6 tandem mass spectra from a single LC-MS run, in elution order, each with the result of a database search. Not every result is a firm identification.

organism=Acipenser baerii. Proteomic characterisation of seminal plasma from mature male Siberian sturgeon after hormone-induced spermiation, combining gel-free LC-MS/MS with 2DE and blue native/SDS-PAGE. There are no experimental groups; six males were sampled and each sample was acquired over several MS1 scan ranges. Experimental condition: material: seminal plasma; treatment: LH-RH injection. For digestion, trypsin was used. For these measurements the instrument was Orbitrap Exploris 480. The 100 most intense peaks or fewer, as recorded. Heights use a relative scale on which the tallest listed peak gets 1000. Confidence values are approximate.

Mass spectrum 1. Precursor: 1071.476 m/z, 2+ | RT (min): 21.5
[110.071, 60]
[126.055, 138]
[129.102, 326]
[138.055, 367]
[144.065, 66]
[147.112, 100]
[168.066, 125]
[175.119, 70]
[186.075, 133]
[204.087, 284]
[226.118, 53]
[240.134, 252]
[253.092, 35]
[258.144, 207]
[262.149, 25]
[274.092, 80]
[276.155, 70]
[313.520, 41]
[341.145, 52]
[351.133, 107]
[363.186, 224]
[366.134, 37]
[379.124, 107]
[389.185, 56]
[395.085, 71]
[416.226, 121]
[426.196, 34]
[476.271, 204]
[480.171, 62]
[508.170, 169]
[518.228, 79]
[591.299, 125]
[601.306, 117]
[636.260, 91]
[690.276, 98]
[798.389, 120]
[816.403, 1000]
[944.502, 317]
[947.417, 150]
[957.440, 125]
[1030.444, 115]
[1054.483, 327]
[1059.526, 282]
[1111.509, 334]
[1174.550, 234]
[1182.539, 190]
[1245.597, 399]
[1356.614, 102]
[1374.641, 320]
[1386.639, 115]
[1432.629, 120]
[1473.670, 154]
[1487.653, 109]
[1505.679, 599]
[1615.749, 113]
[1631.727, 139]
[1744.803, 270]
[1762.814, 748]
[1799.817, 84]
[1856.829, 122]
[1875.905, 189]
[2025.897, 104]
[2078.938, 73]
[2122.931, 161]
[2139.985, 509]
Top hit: GGC[+45.9877]IEKMEADDKPQDLSEK with an M+3 precursor (confidence 99%)
PTMs: methylthio (MMTS) blocking on C3; Elemental formula: C86H143N23O34S3; Explained intensity: 53%; Measured neutral mass: 2140.937 Da (M+3 peak)
Peak identities:
- y1-18, 129.102
- y1, 147.112
- internal-PQ, 226.118
- y2-18, 258.144
- y2, 276.155
- internal-PQD, 341.145
- y3, 363.186
- internal-EKM, 389.185
- y4, 476.271
- internal-EKME, 518.228
- y5, 591.299
- y7-18, 798.389
- y7, 816.403
- y8, 944.502
- y9, 1059.526
- y10, 1174.550
- y11, 1245.597
- y12-18, 1356.614
- y12, 1374.641
- y13-18, 1487.653
- y13, 1505.679
- y14-18, 1615.749
- y15-18, 1744.803
- y15, 1762.814
- y16, 1875.905

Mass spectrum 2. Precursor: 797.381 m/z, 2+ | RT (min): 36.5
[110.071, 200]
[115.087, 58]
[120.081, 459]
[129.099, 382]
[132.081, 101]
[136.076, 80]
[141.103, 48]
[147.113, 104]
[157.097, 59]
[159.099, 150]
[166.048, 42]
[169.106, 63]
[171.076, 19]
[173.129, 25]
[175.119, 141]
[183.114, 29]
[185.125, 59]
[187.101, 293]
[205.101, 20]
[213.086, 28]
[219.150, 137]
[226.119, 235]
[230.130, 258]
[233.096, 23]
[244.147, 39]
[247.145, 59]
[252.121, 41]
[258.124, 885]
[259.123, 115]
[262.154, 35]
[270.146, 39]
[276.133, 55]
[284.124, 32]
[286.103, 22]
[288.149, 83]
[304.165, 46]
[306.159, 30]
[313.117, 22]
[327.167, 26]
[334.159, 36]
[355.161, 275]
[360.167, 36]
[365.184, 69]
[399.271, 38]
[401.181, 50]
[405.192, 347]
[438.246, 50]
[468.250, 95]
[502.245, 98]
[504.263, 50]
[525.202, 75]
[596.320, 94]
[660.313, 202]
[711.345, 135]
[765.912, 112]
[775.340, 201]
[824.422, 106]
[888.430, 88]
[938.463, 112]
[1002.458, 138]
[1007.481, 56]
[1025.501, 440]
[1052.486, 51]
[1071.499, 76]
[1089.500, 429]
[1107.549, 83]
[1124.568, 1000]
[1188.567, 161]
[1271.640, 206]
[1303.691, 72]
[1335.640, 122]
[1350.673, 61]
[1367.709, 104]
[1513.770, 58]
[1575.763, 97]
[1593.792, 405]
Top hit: AWFVSNIDGTHM[+15.9949]AK with an M+1 precursor (confidence 99%)
PTMs: oxidation on M12; Elemental formula: C71H105N19O21S; Explained intensity: 58%; Measured neutral mass: 1592.747 Da (M+1 peak)
Peak identities:
- immonium H, 110.071
- immonium F, 120.081
- y1, 147.113
- a2, 230.130
- b2, 258.124
- y3, 365.184
- b3, 405.192
- y4-64, 438.246
- y4, 502.245
- b4, 504.263
- y6-64, 596.320
- y6, 660.313
- y7-64, 711.345
- y7, 775.340
- y8-64, 824.422
- y8, 888.430
- y9-64, 938.463
- y9, 1002.458
- y10-64, 1025.501
- y10-18, 1071.499
- y10, 1089.500
- y11-64, 1124.568
- y11, 1188.567
- y12-64, 1271.640
- y12, 1335.640

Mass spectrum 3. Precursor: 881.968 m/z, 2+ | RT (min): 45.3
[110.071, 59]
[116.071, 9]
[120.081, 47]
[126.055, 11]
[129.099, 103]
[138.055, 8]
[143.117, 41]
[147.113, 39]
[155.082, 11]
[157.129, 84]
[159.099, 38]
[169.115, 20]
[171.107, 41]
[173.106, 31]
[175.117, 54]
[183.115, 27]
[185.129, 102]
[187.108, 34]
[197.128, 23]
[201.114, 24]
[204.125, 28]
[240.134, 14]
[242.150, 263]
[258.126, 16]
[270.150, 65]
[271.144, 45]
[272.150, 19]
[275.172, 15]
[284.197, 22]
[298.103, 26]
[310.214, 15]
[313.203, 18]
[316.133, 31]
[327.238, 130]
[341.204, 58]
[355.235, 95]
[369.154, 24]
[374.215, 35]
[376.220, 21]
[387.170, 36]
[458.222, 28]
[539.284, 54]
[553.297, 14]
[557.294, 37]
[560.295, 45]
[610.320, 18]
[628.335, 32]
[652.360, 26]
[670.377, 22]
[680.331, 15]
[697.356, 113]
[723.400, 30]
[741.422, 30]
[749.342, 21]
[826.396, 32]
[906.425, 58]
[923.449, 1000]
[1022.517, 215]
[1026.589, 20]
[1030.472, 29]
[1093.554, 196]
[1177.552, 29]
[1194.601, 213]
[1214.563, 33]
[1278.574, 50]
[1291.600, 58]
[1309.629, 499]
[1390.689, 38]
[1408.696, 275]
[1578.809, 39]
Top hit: ALGLVDTAVPEHWAQR (confidence 99%)
PTMs: none; Elemental formula: C79H123N23O23; Explained intensity: 72%; Measured neutral mass: 1761.921 Da
Peak identities:
- immonium H, 110.071
- y1, 175.117
- b2, 185.129
- internal-VP, 197.128
- b3, 242.150
- internal-WA, 258.126
- internal-LGL, 284.197
- a4, 327.238
- b4, 355.235
- y3, 374.215
- y4, 560.295
- b7-18, 652.360
- b7, 670.377
- y5-17, 680.331
- y5, 697.356
- b8-18, 723.400
- internal-PEHWAQ, 749.342
- y6, 826.396
- y7-17, 906.425
- y7, 923.449
- y8, 1022.517
- y9, 1093.554
- y10, 1194.601
- y11, 1309.629
- y12-18, 1390.689
- y12, 1408.696
- y14, 1578.809

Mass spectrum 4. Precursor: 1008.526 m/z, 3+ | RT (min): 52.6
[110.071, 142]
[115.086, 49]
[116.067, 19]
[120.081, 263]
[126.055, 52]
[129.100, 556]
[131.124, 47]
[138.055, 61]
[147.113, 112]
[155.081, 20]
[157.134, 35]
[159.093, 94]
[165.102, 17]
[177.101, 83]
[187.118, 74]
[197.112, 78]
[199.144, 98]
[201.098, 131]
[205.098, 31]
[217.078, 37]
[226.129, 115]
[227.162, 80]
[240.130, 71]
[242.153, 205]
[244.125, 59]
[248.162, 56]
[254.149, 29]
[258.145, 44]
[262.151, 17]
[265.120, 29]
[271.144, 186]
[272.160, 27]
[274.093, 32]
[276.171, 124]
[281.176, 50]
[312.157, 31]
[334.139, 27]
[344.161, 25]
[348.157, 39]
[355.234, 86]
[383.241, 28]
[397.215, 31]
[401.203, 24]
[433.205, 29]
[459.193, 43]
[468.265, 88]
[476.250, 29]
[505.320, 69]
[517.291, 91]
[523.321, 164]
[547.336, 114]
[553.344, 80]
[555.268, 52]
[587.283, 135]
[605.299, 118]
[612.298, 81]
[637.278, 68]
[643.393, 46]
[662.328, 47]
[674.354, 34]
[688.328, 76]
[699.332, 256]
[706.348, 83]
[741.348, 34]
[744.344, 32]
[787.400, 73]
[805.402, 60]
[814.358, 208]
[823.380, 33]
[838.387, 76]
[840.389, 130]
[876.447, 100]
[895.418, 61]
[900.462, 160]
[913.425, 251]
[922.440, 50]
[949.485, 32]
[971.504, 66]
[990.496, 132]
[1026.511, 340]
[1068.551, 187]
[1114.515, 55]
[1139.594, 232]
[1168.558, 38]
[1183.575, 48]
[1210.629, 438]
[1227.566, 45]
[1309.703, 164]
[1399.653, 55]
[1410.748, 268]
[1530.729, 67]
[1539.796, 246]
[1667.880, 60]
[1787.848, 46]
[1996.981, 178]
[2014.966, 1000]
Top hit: LQLLLN[+0.9840]EKPLSFPQTDDPAPEYQHVK with an M+2 precursor (confidence 55%) or LQLLLNEKPLSFPQTDDPAPEYQHVK with an M+3 precursor (confidence 25%) or LQLLLNEKPLSFPQ[+0.9840]TDDPAPEYQHVK with an M+2 precursor (confidence 10%)
The extra dalton could be deamidation or an isotope peak.
Measured neutral mass: 3022.556 Da (M+2 peak)
Peak identities under the best match:
- immonium H, 110.071
- immonium F, 120.081
- y1, 147.113
- b2, 242.153
- b3, 355.234
- y3, 383.241
- b9-17^2, 517.291
- y5, 674.354
- y7, 900.462
- y8, 971.504
- y9, 1068.551
- y10, 1183.575
- y12, 1399.653

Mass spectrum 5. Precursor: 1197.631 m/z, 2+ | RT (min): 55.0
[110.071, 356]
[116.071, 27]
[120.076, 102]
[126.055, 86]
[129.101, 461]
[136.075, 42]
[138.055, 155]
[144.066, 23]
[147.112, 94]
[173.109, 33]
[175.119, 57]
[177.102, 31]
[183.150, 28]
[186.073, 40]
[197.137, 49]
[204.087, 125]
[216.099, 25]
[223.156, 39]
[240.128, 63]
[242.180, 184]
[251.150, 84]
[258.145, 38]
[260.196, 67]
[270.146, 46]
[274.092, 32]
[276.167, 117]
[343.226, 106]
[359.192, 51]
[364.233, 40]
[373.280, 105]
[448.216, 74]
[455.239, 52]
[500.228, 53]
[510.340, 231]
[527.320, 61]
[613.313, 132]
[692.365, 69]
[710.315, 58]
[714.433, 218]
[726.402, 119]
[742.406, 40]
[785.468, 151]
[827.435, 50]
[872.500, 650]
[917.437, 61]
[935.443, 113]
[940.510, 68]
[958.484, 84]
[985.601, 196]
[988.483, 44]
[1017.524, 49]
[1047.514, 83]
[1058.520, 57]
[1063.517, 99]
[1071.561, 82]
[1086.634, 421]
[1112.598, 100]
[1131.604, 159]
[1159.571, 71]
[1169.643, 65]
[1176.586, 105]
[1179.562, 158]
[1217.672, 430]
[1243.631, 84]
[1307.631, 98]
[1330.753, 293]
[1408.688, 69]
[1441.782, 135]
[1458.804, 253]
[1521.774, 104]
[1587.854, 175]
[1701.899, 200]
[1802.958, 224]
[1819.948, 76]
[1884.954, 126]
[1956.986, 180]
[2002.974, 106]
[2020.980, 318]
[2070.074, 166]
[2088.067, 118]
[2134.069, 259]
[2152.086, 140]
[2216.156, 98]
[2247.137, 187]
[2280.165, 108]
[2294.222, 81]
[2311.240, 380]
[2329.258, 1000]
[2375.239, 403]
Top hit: QKTTMTNEQLMTISAGFHLLK with an M+2 precursor (confidence 60%) or Q[+0.9840]KTTMTNEQLMTISAGFHLLK with an M+1 precursor (confidence 40%)
The extra dalton could be deamidation or an isotope peak.
Measured neutral mass: 2393.247 Da (M+2 peak)
Peak identities under the best match:
- immonium H, 110.071
- y1-18, 129.101
- y1, 147.112
- internal-SAG, 216.099
- y2, 260.196
- internal-HLL, 364.233
- y3, 373.280
- internal-GFHL, 455.239
- y4, 510.340
- y6, 714.433
- y7, 785.468
- y8, 872.500
- y17-18^2, 958.484
- b19-17^2, 1058.520
- y10, 1086.634
- y11, 1217.672
- y12, 1330.753
- y13-17, 1441.782
- y13, 1458.804
- y14, 1587.854
- y15, 1701.899
- y16, 1802.958
- y20-17, 2247.137

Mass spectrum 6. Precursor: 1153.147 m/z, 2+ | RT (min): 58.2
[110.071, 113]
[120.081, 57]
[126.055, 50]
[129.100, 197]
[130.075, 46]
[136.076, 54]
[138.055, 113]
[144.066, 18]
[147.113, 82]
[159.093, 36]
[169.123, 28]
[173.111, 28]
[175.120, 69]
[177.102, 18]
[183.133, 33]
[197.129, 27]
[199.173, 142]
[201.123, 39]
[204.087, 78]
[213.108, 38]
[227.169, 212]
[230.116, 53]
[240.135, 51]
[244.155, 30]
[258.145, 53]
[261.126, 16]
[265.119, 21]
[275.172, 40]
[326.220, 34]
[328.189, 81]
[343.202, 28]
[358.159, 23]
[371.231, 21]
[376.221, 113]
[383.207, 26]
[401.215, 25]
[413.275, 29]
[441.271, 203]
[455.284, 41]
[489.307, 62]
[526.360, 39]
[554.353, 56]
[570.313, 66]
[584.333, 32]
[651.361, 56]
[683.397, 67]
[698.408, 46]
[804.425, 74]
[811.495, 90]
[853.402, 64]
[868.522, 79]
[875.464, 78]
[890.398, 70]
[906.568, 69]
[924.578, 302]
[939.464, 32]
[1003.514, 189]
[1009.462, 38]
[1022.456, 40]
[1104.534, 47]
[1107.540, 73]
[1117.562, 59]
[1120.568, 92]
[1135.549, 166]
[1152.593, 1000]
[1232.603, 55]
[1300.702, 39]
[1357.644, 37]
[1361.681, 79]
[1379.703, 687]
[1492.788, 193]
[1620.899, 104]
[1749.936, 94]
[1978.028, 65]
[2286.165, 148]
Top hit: ILVDIEKLPYDKAWEITQK with an M+3 precursor (confidence 99%)
PTMs: none; Elemental formula: C108H172N24O31; Explained intensity: 25%; Measured neutral mass: 2304.279 Da (M+3 peak)
Peak identities:
- immonium Y, 136.076
- y1, 147.113
- immonium W, 159.093
- y2-17, 258.145
- y2, 275.172
- internal-LVD, 328.189
- internal-DIE, 358.159
- internal-IEK, 371.231
- y3, 376.221
- a4, 413.275
- b4, 441.271
- y4, 489.307
- a5, 526.360
- b5, 554.353
- b10-17^2, 584.333
- b6, 683.397
- y6, 804.425
- b7, 811.495
- y7, 875.464
- b8-18, 906.568
- b8, 924.578
- y11-17, 1361.681